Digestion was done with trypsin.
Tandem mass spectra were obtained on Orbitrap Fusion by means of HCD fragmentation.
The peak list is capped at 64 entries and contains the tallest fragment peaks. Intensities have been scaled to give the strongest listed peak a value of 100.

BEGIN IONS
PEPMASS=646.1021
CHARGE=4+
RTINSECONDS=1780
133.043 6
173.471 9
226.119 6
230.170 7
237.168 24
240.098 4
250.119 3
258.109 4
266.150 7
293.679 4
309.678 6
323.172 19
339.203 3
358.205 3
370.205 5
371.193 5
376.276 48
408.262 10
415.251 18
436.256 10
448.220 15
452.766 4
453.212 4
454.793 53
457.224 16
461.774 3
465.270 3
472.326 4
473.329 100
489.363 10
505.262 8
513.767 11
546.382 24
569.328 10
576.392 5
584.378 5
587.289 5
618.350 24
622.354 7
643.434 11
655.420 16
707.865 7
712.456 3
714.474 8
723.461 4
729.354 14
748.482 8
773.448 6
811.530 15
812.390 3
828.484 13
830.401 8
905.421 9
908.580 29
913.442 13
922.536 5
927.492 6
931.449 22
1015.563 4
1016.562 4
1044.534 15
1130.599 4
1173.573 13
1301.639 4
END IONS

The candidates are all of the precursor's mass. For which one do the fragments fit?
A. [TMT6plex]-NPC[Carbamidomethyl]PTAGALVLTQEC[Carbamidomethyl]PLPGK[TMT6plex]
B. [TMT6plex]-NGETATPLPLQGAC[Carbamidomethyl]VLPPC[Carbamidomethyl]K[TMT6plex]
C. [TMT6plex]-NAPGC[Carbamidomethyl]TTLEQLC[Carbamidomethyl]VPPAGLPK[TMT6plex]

C = [TMT6plex]-NAPGC[Carbamidomethyl]TTLEQLC[Carbamidomethyl]VPPAGLPK[TMT6plex]. Matched b and y fragment ions: 2 for A, 1 for B and 16 for C.

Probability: 99%
Ion assignments: 133.043 [C(cam) immonium], 226.119 [internal APG], 230.170 [whole tag], 237.168 [y2^2+], 240.098 [internal EQ-18], 258.109 [internal EQ], 266.150 [internal PPA], 323.172 [internal PPAG], 339.203 [internal PAGL], 371.193 [internal LEQ], 376.276 [y1], 415.251 [b2], 436.256 [internal PPAGL], 454.793 [y7^2+], 473.329 [y2], 569.328 [b4], 643.434 [y4], 714.474 [y5], 729.354 [b5], 811.530 [y6], 812.390 [b6-18], 830.401 [b6], 908.580 [y7], 913.442 [b7-18], 931.449 [b7], 1044.534 [b8], 1173.573 [b9], 1301.639 [b10]